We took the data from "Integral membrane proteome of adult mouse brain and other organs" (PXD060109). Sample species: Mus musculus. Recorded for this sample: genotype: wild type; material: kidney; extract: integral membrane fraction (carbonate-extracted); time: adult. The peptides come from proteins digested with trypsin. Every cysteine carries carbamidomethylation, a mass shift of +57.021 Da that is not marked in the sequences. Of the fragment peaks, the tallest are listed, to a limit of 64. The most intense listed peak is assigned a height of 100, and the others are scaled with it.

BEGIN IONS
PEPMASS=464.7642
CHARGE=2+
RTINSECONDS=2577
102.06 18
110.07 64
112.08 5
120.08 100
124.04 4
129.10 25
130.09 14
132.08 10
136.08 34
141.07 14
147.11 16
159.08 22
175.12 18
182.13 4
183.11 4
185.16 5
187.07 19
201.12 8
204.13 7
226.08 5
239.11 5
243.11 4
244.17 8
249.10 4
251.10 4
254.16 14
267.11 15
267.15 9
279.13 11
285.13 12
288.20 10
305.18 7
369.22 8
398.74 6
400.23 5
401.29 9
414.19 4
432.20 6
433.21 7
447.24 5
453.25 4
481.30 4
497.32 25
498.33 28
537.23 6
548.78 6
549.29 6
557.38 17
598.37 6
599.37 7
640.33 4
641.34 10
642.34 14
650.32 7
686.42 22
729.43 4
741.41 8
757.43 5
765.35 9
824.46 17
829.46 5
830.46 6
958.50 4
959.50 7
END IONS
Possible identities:
#1 NQEK(fo)ILR: 0.40
Fragment matches: 175.12 is y1, 288.20 is y2, 401.29 is y3, 557.38 is y4, 686.42 is y5, 243.11 is b2, 398.74 is y6-18^2, 226.08 is b2-17, 102.06 is immonium E